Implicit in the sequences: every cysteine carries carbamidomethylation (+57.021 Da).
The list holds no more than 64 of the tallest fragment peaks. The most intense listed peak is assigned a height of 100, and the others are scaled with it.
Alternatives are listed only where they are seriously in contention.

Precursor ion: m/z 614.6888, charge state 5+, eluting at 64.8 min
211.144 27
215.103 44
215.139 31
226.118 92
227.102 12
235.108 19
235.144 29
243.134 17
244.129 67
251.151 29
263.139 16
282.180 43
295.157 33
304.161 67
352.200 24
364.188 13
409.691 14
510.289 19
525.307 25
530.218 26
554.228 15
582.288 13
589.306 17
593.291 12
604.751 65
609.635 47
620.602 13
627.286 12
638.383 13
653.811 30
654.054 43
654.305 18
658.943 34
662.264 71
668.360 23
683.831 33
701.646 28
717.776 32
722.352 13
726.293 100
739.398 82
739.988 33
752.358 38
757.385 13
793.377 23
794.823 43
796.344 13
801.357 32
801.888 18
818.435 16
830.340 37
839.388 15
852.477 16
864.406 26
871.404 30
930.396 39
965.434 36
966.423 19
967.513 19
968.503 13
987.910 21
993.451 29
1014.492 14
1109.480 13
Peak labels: 211.144 int(PL) | 215.103 b2 | 244.129 int(DK) | 282.180 int(PLA) | 295.157 y4++ | 304.161 y2 | 409.691 y6++ | 510.289 int(PLAID) | 530.218 y12+++ | 554.228 y8++ | 589.306 y4 | 604.751 y9++ | 620.602 y15+++ | 638.383 int(PLAIDK) | 658.943 y16+++ | 662.264 y10++ | 668.360 b6 | 701.646 y17+++ | 717.776 y11-NH3++ | 726.293 y11++ | 739.398 b7 | 739.988 y18+++ | 794.823 y12++ | 801.357 y20+++ | 830.340 y13++ | 852.477 b8 | 871.404 y22+++ | 930.396 y15++ | 967.513 b9 | 987.910 y16++ | 1109.480 y18++
Rank 1: DVDKPLAIDKDSLAHQDTCENDREER
Estimated probability: 0.99
Not ruled out: nothing close
Theoretical neutral mass: 3068.4105 Da | Precursor mass error: -0.9 ppm | Explained intensity: 58% | Backbone bonds with an ion: 17 of 25 | From protein: Ankyrin-2 (Ank2, Q8C8R3) | Species: Mus musculus

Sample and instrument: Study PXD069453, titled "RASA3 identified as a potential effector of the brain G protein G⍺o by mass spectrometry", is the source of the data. Sample source (organism): Mus musculus. Conditions of this sample: material: whole brain lysate immunoprecipitate; treatment: anti-Gαo IP, GTPγS; dose: 100 µM nucleotide; extract: gel plug in-gel tryptic digest. The protease used was trypsin. Instrument for these spectra: Q Exactive Plus.